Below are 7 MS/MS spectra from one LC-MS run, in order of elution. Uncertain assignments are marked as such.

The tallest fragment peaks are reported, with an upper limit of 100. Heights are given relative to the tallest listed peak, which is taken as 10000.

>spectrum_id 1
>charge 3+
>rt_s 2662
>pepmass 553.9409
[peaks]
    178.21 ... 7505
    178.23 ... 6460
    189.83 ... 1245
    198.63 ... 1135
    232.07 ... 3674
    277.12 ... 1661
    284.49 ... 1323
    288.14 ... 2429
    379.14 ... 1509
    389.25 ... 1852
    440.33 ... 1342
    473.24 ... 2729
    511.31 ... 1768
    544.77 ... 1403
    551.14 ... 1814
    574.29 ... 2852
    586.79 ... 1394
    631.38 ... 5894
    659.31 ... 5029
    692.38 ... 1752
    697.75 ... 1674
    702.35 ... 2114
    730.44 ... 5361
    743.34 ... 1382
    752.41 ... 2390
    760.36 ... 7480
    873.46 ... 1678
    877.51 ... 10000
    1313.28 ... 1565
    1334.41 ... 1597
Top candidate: AGSGGK[+114.0429]SQITWDNPK
Certainty: highly likely, 90%
Competing matches: none
Molecular formula: C70H110N22O25
Interpreted peaks: 473.24 = y4; 544.77 = y9^2; 659.31 = b7; 743.34 = y6-17; 760.36 = y6; 873.46 = y7

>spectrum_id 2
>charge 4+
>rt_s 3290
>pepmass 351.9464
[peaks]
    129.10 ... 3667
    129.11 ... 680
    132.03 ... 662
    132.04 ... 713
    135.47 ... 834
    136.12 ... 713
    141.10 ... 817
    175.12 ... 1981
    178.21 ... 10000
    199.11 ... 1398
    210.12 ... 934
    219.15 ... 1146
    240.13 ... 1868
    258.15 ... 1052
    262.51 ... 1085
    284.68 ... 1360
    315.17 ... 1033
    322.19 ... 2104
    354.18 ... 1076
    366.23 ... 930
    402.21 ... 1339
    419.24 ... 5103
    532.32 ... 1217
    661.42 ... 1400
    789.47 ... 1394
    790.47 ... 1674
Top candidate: EKFPEK[+114.0429]IPFR
Certainty: more likely than not, 80%
Competing matches: EK[+114.0429]FPEKIPFR - less likely, 20%
The site of the modification is ambiguous.
Interpreted peaks for the first candidate: 175.12 = y1; 210.12 = y3^2; 240.13 = b2-18; 258.15 = b2; 322.19 = y2; 402.21 = y3-17; 419.24 = y3; 532.32 = y4

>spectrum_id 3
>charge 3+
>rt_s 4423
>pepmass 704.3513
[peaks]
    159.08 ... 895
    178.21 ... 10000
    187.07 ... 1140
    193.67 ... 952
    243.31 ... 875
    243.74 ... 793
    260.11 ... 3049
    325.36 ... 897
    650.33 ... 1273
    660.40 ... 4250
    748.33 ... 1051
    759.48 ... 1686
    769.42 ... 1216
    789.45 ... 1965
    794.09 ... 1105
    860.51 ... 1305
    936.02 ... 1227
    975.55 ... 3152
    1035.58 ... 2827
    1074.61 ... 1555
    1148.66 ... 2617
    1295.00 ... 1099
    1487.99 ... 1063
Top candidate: GENSWFSTQVDTVATK[+114.0429]VK
Certainty: highly likely, 85%
Competing matches: none
Molecular formula: C92H143N25O32
Interpreted peaks: 159.08 = a2; 187.07 = b2; 660.40 = y5; 759.48 = y6; 769.42 = y13^2; 860.51 = y7; 975.55 = y8; 1074.61 = y9

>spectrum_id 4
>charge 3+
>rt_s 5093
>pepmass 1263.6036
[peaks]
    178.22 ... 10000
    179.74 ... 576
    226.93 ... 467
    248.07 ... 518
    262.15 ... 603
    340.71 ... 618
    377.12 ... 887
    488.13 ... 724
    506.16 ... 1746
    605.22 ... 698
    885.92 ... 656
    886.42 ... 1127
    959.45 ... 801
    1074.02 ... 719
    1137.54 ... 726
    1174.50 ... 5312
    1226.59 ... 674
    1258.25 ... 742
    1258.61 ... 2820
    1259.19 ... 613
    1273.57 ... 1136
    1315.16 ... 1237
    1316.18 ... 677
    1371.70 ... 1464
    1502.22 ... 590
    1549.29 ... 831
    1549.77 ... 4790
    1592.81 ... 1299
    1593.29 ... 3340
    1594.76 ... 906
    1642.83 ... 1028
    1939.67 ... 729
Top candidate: C[+57.0215]SEEVSPMQLIK[+114.0429]QNIFGPSQKVPGGEQEDAESR
Certainty: highly likely, 85%
Competing matches: none
Molecular formula: C158H254N46O58S2
Interpreted peaks: 248.07 = b2; 262.15 = y2; 377.12 = b3; 506.16 = b4; 605.22 = b5; 885.92 = y17^2; 886.42 = y17^2 isotope; 959.45 = y18^2; 1174.50 = y11; 1258.61 = b21^2; 1273.57 = y12; 1549.29 = y27^2; 1592.81 = y28^2

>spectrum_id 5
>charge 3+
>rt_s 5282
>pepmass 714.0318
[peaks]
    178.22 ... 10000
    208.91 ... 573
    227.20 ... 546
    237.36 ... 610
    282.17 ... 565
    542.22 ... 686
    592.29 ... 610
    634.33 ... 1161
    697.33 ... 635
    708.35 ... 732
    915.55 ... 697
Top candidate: LSDFNDITNM[+15.9949]LLLK[+114.0429]MNK
Certainty: about even, 50%
Competing matches: LSDFNDITNM[+15.9949]LLLKMNK[+114.0429] - less likely, 5%; LSDFNDITNMLLLK[+114.0429]M[+15.9949]NK - less likely, 5%
The site of the modification is ambiguous.
Interpreted peaks for the first candidate: 634.33 = y4; 708.35 = prec-17^3

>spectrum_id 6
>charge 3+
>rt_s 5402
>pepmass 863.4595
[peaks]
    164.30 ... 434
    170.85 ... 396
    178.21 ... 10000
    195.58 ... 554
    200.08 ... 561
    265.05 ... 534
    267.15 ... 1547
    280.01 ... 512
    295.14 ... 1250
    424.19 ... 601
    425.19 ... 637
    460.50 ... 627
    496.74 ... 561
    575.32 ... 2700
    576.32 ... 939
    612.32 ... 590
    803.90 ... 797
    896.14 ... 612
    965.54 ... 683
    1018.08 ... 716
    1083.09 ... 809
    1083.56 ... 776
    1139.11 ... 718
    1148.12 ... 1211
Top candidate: FFEMIENHPLSTK[+114.0429]LLVPSLMK
Certainty: about even, 60%
Competing matches: none
Interpreted peaks: 267.15 = a2; 295.14 = b2; 424.19 = b3; 575.32 = y5; 1083.09 = y18^2; 1139.11 = y19-17^2

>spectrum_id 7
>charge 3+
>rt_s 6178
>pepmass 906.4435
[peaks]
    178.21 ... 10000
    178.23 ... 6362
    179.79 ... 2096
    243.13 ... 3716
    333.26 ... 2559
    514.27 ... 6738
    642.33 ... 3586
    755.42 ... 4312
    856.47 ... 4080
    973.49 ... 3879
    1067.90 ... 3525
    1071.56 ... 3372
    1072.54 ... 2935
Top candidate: ELVNFFK[+114.0429]EFC[+57.0215]AFSQTLQPQNR
Certainty: highly likely, 90%
Competing matches: none
Molecular formula: C122H181N33O36S
Interpreted peaks: 243.13 = b2; 514.27 = y4; 642.33 = y5; 755.42 = y6; 856.47 = y7; 1071.56 = y9

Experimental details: The sample was sourced from Homo sapiens. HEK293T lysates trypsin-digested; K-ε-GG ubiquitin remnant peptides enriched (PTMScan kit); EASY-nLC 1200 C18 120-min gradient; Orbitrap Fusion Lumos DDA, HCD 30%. Conditions of this sample: strain: HEK293T; material: cells; genotype: mysterin RING finger mutant (H4014N) overexpression; extract: K-ε-GG ubiquitin remnant peptide enrichment. The enzyme used for digestion was trypsin. Fragmentation was carried out by HCD, with Orbitrap Fusion Lumos as the instrument.